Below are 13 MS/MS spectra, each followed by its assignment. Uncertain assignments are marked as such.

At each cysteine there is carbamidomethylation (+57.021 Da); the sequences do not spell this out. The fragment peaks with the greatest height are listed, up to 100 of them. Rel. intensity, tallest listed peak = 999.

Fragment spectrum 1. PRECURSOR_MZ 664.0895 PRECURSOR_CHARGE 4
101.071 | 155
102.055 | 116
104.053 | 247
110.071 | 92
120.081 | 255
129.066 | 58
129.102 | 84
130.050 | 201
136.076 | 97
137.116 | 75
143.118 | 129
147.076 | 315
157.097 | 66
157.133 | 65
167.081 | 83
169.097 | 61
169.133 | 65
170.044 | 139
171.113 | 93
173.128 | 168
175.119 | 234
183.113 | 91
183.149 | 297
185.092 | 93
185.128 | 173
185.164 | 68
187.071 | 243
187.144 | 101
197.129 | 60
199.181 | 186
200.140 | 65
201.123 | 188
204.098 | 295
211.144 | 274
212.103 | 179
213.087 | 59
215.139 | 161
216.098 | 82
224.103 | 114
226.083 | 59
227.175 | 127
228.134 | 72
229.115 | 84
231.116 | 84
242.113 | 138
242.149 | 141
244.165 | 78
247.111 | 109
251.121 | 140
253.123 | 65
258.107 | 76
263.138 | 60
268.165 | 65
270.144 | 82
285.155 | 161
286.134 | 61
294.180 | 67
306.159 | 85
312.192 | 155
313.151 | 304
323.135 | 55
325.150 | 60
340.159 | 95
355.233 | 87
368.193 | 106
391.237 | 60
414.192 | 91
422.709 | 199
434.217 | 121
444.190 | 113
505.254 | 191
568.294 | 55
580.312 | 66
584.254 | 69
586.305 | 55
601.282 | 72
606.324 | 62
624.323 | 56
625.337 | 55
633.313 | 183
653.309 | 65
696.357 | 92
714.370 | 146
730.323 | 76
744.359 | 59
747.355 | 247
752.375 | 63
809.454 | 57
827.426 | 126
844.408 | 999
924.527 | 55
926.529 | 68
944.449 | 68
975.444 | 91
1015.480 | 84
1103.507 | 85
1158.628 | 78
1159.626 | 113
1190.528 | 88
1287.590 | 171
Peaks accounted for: y1 (175.119), y2 (306.159), y3 (434.217), y4 (505.254), y5 (633.313), y6 (747.355), y7 (844.408), y7^2 (422.709), y8 (975.444), y10 (1103.507), y11 (1190.528), y12 (1287.590), b2 (227.175), b3 (355.233), b6 (714.370), y6-17 (730.323), y7-17^2 (414.192), b5-17 (568.294), b6-18 (696.357), a2 (199.181), int SGA (216.098), int PSG-18 (224.103), int PSG (242.113), int PLT-18 (294.180), int PLT (312.192), int PSGA (313.151), int PNQ (340.159), int PSGAM (444.190), immonium Q (101.071), immonium E (102.055), immonium M (104.053)
Match: LLQETELVEPLTPSGAMPNQAQMR
Probability: 99%
Competing matches: none in contention
Calculated mass: 2652.3251 Da

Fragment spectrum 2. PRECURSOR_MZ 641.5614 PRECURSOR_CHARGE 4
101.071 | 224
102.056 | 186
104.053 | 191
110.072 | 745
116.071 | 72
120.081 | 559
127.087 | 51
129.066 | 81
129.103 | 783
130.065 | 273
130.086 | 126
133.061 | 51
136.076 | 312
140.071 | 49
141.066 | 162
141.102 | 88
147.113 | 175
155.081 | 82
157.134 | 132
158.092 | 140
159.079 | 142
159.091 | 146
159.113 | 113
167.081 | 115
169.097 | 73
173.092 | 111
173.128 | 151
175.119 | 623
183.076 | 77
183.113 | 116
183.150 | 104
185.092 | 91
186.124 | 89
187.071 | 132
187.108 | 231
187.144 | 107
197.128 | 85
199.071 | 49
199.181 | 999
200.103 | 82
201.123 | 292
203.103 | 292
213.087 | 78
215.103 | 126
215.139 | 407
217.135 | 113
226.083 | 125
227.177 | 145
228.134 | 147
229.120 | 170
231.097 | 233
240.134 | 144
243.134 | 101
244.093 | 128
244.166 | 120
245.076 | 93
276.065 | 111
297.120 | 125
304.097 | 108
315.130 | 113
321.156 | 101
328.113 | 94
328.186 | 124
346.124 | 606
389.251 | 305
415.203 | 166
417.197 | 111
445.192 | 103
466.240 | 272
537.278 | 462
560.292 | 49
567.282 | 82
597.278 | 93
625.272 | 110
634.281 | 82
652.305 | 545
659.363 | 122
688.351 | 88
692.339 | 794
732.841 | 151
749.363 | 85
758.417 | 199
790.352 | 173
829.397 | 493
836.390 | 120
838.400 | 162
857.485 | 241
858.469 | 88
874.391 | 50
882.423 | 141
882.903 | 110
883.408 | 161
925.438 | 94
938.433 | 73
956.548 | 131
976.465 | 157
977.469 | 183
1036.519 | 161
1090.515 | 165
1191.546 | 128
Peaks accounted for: y1 (175.119), y3 (389.251), y6 (692.339), y7 (829.397), y7^2 (415.203), y8 (976.465), y9 (1090.515), y10 (1191.546), y12^2 (732.841), y13^2 (790.352), y15^2 (882.903), b2 (227.177), y1-17 (158.092), y3-18^2 (186.124), y15-17^2 (874.391), y16-17^2 (938.433), a2 (199.181), int GMD (304.097), int TED-18 (328.113), int TED (346.124), int TEDV (445.192), immonium Q (101.071), immonium E (102.056), immonium M (104.053), immonium H (110.072), immonium F (120.081), y15^2+i (883.408), y8+i (977.469)
Match: LITEDVQGKN[Deamidated]CLTNFHGMDLTR
Probability: 95%
Competing matches: LITEDVQ[Deamidated]GKNCLTNFHGMDLTR, probability 5%
Too few site-determining ions to place the modification firmly.
Calculated mass: 2562.2207 Da

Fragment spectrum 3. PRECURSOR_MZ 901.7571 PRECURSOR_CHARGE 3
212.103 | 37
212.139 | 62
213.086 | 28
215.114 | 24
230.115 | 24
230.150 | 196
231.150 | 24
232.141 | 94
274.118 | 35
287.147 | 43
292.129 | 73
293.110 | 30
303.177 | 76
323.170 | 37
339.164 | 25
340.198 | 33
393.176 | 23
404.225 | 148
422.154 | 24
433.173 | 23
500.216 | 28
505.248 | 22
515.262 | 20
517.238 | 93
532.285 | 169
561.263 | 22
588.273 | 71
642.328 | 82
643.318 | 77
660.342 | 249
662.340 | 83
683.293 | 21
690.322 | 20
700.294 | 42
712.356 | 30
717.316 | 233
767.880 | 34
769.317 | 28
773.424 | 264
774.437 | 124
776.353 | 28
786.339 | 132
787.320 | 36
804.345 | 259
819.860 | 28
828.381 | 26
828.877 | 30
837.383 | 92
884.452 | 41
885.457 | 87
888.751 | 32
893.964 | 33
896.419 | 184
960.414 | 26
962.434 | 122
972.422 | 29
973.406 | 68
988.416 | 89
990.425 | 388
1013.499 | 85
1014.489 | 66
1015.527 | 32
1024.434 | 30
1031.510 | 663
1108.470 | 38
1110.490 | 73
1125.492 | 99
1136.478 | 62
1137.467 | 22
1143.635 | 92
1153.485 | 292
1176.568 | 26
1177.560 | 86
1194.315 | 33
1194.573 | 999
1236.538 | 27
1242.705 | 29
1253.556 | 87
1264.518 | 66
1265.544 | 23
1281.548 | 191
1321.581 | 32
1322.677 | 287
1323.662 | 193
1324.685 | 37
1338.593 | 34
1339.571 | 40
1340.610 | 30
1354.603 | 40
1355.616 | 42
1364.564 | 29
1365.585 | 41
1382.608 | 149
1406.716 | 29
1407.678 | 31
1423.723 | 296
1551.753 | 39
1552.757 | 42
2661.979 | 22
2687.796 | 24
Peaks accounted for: y2 (232.141), y3 (303.177), y4 (404.225), y5 (532.285), y6 (660.342), y7 (773.424), y9 (1031.510), y10 (1194.573), y11 (1322.677), y12 (1423.723), y12^2 (712.356), y13 (1551.753), y2-17 (215.114), y5-17 (515.262), y6-18 (642.328), y6-17 (643.318), y8-18 (884.452), y9-18 (1013.499), y9-17 (1014.489), y10-18 (1176.568), y10-17 (1177.560), y13-17^2 (767.880), b7-18^2 (393.176), b11-17 (1364.564), b13-17^2 (828.381), int QT-18 (212.103), int TK-18 (212.139), int QT (230.115), int TK (230.150), int SW (274.118), int YQ (292.129), int YEE (422.154), b13-17^2+i (828.877), y13+i (1552.757)
Match: [Acetyl]-SRTEAESWYQTKYEELQQTAGR
Probability: 98%
Competing matches: none in contention
Calculated mass: 2702.2572 Da

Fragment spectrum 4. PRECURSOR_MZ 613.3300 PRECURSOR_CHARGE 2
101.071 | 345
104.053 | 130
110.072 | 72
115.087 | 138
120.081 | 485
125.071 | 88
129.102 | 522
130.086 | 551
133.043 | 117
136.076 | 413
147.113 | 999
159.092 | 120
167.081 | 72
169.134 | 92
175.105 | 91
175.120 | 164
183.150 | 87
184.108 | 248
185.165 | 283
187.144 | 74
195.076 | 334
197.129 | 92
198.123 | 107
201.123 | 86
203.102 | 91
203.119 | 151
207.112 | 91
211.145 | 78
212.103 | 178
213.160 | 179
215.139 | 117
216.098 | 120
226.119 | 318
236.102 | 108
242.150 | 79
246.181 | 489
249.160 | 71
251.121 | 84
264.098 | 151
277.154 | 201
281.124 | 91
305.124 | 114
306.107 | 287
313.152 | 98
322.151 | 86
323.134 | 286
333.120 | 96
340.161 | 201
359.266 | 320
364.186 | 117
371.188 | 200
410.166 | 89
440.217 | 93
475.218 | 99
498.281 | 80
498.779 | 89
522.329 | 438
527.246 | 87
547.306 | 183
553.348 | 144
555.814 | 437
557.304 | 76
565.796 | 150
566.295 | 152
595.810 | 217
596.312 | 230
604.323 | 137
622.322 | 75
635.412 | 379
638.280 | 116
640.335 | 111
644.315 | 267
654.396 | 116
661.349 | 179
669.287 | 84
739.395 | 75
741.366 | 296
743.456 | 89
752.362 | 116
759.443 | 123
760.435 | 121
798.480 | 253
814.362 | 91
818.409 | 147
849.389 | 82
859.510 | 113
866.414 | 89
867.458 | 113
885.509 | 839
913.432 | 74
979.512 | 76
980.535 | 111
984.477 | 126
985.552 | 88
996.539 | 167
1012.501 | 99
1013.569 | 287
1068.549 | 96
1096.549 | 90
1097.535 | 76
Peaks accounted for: y1 (147.113), y2 (246.181), y3 (359.266), y4 (522.329), y5 (635.412), y6 (798.480), y7 (885.509), y8 (1013.569), y9^2 (555.814), b2 (212.103), b3 (340.161), y1-18 (129.102), y1-17 (130.086), y8-17 (996.539), y8-18^2 (498.281), y8-17^2 (498.779), y9-17^2 (547.306), b2-17 (195.076), b3-18 (322.151), b3-17 (323.134), b4-17 (410.166), a2 (184.108), parent-17^2 (604.323), int LV-28 (185.165), int PQ-28 (198.123), int LV (213.160), int QS (216.098), int PQ (226.119), int YL-28 (249.160), int YL (277.154), int PQS (313.152), int SYL (364.186), int YLY (440.217), int PQSYLY (752.362), immonium Q (101.071), immonium Y (136.076)
Match: NPQSYLYLVK at M+1
Probability: 90%
Competing matches: none in contention
Calculated mass: 1223.6550 Da

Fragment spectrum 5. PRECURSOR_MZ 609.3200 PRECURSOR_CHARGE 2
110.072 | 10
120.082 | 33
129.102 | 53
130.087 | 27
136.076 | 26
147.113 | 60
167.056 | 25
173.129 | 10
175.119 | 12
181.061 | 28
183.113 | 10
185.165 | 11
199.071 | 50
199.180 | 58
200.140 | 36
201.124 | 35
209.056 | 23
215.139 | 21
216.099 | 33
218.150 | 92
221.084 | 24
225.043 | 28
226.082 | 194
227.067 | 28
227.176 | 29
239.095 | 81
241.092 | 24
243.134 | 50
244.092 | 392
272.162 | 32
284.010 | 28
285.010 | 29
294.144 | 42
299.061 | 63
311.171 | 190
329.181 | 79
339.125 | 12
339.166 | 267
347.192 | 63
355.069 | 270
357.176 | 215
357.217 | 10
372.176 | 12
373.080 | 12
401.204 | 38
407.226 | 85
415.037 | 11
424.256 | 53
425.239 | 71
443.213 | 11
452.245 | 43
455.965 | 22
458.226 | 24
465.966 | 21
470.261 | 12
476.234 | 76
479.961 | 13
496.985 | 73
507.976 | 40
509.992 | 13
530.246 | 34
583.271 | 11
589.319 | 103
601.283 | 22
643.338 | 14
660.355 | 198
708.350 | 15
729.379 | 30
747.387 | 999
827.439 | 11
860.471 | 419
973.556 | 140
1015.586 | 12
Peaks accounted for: y1 (147.113), y2 (218.150), y3 (347.192), y4 (476.234), y5 (589.319), y6 (660.355), y7 (747.387), y8 (860.471), y9 (973.556), b2 (244.092), b3 (357.176), b4 (470.261), y1-18 (129.102), y1-17 (130.087), y2-18 (200.140), y2-17 (201.124), y4-18 (458.226), y7-18 (729.379), b2-18 (226.082), b2-17 (227.067), b3-18 (339.166), a2 (216.099), a3 (329.181), int LI-28 (199.180), int LE-28 (215.139), int LI (227.176), int LE (243.134), int ISA (272.162), int LEE (372.176), int SALE (401.204), int ALEE (443.213)
Match: ENLISALEEAK at M+1
Probability: 90%
Competing matches: none in contention
Calculated mass: 1215.6347 Da

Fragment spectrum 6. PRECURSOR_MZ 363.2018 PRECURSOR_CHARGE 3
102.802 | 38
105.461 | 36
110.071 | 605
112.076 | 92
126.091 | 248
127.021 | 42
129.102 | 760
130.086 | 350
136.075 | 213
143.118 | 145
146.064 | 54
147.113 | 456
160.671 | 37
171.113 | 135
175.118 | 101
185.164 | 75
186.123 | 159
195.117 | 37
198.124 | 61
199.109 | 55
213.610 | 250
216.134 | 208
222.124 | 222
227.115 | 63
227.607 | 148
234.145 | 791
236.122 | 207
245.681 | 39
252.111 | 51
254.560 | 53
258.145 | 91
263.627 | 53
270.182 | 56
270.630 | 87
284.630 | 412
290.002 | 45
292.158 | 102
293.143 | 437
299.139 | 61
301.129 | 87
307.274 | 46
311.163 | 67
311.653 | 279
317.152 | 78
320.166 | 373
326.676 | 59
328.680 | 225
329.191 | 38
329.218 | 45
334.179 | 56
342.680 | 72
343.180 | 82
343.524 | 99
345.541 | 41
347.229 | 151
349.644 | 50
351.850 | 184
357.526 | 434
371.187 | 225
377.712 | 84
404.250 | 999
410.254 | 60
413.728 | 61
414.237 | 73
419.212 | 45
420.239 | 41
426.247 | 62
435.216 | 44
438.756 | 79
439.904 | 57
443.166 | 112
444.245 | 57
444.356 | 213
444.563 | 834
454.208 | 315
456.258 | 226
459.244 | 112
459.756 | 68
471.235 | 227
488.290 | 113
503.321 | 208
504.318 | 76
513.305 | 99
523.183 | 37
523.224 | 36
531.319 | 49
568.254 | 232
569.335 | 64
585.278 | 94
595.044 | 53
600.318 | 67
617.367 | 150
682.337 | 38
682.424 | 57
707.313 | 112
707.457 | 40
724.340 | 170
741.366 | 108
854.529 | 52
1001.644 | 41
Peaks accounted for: y1 (147.113), y2 (234.145), y3 (347.229), y4 (404.250), y5 (503.321), y6 (617.367), y7^2 (377.712), y8^2 (459.244), b1 (171.113), b2 (334.179), b3 (471.235), b3^2 (236.122), b4 (585.278), b4^2 (293.143), b5^2 (342.680), b6 (741.366), b6^2 (371.187), y1-18 (129.102), y1-17 (130.086), y2-18 (216.134), y3-18 (329.218), b2-17 (317.152), b3-17 (454.208), b3-18^2 (227.115), b3-17^2 (227.607), b4-17 (568.254), b4-17^2 (284.630), b6-17 (724.340), b7-17^2 (419.212), a1 (143.118), parent-17^3 (357.526), int HN (252.111), int GLS (258.145), int VGL (270.182), int YH (301.129), immonium H (110.071), immonium Y (136.075)
Match: [Acetyl]-KYHNVGLSK
Probability: 99%
Competing matches: none in contention
Calculated mass: 1086.5822 Da

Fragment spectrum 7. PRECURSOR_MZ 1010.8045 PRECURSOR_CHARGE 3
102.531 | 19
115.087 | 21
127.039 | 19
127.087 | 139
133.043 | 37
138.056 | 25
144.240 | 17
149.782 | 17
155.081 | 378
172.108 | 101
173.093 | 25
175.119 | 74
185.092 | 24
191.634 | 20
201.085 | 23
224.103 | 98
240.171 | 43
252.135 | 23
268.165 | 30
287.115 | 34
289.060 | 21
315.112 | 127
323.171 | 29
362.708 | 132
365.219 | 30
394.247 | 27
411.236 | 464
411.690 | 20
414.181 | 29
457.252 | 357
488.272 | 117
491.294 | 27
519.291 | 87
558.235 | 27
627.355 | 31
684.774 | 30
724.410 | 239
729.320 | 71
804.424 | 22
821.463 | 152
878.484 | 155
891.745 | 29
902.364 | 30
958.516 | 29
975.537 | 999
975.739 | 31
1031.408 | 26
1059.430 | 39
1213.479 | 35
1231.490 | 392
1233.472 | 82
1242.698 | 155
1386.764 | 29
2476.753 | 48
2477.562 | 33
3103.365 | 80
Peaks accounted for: y1 (175.119), y4 (457.252), y6 (627.355), y7 (724.410), y7^2 (362.708), y8 (821.463), y8^2 (411.236), y9 (878.484), y10 (975.537), y10^2 (488.272), y13 (1242.698), b2 (201.085), b7 (729.320), b10 (1059.430), b12 (1231.490), y10-17 (958.516), b12-18 (1213.479), b14-17^2 (684.774), a2 (173.093), int PG-28 (127.087), int PG (155.081), int SP (185.092), int PGP (252.135), int PGL (268.165), int PGC (315.112), int PGLP (365.219), int PGCV (414.181), int PGLPGP (519.291), int PGCVGS (558.235), immonium C(cam) (133.043)
Match: AEEARGDNSEGDPGCVGSPGLPGPPGLPGQR
Probability: 90%
Competing matches: none in contention
Calculated mass: 3029.3897 Da

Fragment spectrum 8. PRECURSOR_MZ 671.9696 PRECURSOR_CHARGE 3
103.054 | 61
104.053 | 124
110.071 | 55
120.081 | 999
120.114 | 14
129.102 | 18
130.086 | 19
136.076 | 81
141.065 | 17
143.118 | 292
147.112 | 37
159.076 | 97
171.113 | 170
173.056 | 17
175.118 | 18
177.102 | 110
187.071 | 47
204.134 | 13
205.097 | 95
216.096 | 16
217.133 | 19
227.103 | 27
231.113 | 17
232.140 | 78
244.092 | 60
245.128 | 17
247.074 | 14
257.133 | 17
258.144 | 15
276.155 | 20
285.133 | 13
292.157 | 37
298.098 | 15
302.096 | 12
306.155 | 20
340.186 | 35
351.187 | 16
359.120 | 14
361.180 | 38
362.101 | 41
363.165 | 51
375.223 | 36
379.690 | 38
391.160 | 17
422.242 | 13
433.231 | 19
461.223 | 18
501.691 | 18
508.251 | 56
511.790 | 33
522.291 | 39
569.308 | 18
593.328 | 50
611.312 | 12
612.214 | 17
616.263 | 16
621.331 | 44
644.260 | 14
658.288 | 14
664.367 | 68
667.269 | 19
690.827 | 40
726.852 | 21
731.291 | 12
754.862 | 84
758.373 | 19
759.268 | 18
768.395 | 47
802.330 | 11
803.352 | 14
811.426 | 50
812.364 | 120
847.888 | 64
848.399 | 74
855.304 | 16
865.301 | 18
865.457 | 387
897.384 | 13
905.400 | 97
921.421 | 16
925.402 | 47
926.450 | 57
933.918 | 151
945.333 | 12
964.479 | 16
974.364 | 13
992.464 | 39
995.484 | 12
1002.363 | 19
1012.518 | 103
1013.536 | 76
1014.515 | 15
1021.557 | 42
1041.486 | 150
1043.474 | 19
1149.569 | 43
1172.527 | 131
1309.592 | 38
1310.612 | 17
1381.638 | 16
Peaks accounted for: y1 (175.118), y2 (232.140), y3 (361.180), y4 (508.251), y5 (621.331), y6 (768.395), y7 (865.457), y7^2 (433.231), y8 (1012.518), y9 (1149.569), y10 (1309.592), y11^2 (690.827), y13^2 (754.862), y14^2 (812.364), y15^2 (847.888), y16^2 (905.400), y17^2 (933.918), b2 (205.097), b4 (391.160), b9 (865.301), b10 (1002.363), b10^2 (501.691), y8-17 (995.484), y14-18^2 (803.352), y17-17^2 (925.402), a2 (177.102), a4 (363.165), int N[Deamidated]A-28 (159.076), int GN[Deamidated] (173.056), int N[Deamidated]A (187.071), int FP-28 (217.133), int GN[Deamidated]A (244.092), int FP (245.128), int HF (285.133), int CH (298.098), int N[Deamidated]AD (302.096), int GN[Deamidated]AD (359.120), immonium H (110.071), immonium F (120.081)
Match: FGN[Deamidated]ADGAACHFPFIFEGR
Probability: 99%
Competing matches: none in contention
Calculated mass: 2012.8839 Da

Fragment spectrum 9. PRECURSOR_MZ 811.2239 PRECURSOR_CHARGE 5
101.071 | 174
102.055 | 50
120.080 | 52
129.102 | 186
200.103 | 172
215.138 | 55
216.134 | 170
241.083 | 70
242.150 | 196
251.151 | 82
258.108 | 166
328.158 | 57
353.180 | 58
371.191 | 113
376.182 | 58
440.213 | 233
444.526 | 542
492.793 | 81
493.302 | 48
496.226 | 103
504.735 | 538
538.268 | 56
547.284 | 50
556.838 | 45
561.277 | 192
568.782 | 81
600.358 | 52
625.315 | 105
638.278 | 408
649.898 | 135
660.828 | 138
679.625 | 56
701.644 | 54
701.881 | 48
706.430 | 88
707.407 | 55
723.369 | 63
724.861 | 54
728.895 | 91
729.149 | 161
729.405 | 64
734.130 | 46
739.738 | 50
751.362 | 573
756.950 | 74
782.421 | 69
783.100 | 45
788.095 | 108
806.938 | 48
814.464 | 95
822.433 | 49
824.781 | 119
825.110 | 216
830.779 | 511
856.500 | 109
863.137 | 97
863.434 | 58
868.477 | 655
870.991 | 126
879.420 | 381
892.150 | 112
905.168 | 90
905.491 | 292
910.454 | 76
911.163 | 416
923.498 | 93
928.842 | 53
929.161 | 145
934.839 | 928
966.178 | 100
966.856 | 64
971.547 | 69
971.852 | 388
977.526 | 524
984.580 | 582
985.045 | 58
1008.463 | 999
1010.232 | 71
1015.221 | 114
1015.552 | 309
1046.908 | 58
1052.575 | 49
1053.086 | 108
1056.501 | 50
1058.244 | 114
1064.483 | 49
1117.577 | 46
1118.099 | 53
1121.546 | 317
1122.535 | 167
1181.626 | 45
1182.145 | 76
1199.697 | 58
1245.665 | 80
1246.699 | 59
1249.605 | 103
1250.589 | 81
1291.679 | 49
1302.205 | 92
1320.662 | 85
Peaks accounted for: nothing assigned
Match: unknown

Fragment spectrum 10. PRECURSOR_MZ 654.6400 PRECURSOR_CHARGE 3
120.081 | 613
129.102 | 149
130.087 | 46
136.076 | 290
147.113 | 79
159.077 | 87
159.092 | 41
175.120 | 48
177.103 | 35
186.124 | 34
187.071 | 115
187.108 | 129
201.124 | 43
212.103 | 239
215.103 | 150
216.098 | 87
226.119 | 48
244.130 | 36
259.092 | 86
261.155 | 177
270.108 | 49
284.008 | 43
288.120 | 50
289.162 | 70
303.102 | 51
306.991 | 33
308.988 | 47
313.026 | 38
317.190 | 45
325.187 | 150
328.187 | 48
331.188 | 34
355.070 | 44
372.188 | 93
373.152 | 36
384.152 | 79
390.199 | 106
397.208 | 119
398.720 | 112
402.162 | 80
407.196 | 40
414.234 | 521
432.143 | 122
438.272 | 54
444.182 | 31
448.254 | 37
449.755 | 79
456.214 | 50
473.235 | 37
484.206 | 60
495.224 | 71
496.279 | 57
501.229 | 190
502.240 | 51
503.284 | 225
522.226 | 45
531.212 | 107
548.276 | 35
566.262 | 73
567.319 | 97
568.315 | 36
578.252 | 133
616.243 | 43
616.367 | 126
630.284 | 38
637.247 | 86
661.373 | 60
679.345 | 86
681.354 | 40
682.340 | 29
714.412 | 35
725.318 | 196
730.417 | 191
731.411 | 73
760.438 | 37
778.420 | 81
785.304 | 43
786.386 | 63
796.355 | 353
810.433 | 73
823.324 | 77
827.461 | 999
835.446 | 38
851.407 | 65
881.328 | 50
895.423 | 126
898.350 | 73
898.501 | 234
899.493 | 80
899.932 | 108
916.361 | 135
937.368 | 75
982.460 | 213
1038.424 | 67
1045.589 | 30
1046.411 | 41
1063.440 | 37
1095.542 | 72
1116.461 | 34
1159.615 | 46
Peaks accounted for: y1 (147.113), y2 (261.155), y3 (390.199), y4 (503.284), y5 (616.367), y6 (730.417), y7 (827.461), y7^2 (414.234), y8 (898.501), y8^2 (449.755), y11 (1159.615), b2 (187.071), b3 (288.120), b4 (402.162), b5 (501.229), b10 (916.361), b11 (1063.440), y1-18 (129.102), y1-17 (130.087), y2-17 (244.130), y3-18 (372.188), y7-17 (810.433), b3-18 (270.108), b4-18 (384.152), b5-17 (484.206), b8-17 (785.304), b10-18 (898.350), b11-17 (1046.411), b12-18 (1116.461), a2 (159.077), a5 (473.235), int PN (212.103), int TN (216.098), int PNI (325.187), int PNIL (438.272), int PNILEN (681.354), immonium F (120.081)
Match: DATNVGDEGGFAPNILENK at M+1
Probability: 90%
Competing matches: none in contention
Calculated mass: 1959.9174 Da

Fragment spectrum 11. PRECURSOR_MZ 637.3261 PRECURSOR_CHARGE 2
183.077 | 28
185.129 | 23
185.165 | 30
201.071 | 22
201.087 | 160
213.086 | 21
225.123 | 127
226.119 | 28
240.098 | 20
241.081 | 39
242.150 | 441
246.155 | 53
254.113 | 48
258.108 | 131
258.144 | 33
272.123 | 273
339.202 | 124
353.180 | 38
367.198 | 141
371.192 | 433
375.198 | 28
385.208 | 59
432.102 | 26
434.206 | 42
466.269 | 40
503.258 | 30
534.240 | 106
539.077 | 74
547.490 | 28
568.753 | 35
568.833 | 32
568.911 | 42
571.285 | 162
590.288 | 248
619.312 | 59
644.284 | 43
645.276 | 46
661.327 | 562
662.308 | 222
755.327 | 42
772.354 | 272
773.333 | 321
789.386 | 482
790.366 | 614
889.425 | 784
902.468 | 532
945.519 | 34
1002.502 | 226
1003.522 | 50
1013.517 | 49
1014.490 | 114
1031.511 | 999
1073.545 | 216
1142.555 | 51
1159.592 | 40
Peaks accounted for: y2 (246.155), y3 (375.198), y4 (503.258), y5 (590.288), y6 (661.327), y7 (789.386), y8 (902.468), y9 (1031.511), b2 (242.150), b3 (371.192), y7-17 (772.354), y9-17 (1014.490), y10-18^2 (571.285), b2-17 (225.123), b3-18 (353.180), b4-18 (466.269), int EA-18 (183.077), int EA (201.087), int QE-18 (240.098), int QE (258.108)
Match: IQELQASQEAR at M+1
Probability: 90%
Competing matches: none in contention
Calculated mass: 1271.6470 Da

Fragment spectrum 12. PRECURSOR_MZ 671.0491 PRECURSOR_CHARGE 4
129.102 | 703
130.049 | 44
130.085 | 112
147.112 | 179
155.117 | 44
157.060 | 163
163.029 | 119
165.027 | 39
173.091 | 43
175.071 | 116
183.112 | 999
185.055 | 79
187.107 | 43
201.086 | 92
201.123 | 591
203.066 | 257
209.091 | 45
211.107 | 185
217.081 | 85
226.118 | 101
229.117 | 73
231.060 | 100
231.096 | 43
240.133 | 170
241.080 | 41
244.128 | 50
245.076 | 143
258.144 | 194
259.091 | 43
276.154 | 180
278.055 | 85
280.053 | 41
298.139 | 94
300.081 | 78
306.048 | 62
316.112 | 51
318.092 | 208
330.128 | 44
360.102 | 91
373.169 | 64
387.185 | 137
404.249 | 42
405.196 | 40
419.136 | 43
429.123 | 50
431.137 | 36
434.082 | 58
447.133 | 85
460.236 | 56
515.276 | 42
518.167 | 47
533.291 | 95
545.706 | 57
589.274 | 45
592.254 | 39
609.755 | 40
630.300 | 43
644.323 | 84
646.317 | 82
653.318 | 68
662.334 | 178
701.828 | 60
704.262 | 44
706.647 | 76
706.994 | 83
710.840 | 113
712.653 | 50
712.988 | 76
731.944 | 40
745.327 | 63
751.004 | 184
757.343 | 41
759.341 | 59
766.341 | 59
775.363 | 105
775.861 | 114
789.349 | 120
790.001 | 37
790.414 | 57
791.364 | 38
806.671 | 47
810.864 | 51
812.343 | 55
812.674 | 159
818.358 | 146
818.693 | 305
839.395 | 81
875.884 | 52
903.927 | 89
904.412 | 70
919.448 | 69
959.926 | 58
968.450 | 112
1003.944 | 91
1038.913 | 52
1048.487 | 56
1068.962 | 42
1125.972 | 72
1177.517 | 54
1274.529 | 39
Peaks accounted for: y1 (147.112), y2 (276.154), y3 (405.196), y4 (533.291), y5 (662.334), y7^2 (460.236), y9^2 (589.274), y11^2 (710.840), y12^2 (775.363), y14^2 (903.927), y15^2 (968.450), y18^3 (751.004), y19^3 (789.349), y20^3 (818.358), b2 (229.117), y1-18 (129.102), y1-17 (130.085), y2-18 (258.144), y3-18 (387.185), y4-18 (515.276), y5-18 (644.323), y11-18^2 (701.828), y15-17^2 (959.926), b2-18 (211.107), b3-18 (298.139), a2 (201.123), int SDD-18 (300.081), int DEA (316.112), int SDD (318.092), int EAE (330.128), int DDE (360.102), int KED (373.169), int DDEA (431.137), int SDDE (447.133), y12^2+i (775.861), y20^3+i (818.693)
Match: EVSDDEAEEKEDKEEEKEKEEK
Probability: 99%
Competing matches: none in contention
Calculated mass: 2680.1723 Da

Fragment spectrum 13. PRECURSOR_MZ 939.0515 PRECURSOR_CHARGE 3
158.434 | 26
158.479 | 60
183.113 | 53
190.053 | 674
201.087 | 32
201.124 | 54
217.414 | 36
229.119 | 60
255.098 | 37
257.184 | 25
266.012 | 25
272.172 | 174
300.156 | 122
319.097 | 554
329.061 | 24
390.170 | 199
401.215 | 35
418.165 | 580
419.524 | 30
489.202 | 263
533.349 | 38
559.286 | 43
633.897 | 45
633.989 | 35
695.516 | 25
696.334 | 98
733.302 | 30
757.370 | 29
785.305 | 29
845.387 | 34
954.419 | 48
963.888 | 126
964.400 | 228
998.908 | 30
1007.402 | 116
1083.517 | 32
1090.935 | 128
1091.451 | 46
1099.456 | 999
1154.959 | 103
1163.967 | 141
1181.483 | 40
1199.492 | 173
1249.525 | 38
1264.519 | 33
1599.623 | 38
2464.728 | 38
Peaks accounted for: y2 (272.172), y3 (401.215), y5 (559.286), y6 (696.334), y8 (954.419), y13 (1599.623), y16^2 (963.888), y17^2 (1007.402), y19^2 (1099.456), y20^2 (1163.967), y21^2 (1199.492), b1 (190.053), b2 (319.097), b3 (418.165), b4 (489.202), y17-17^2 (998.908), y19-17^2 (1090.935), y20-18^2 (1154.959), b2-64 (255.098), a3 (390.170), int AE (201.087), int EV-28 (201.124), int EV (229.119), int EVA (300.156)
Match: [Acetyl]-M[Oxidation]EVAEPSSPTEEEEEEEEHSAEPR
Probability: 99%
Competing matches: none in contention
Calculated mass: 2814.1298 Da

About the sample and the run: The sample comes from Homo sapiens. Proteolytic enzyme: trypsin. Fragmentation method: HCD.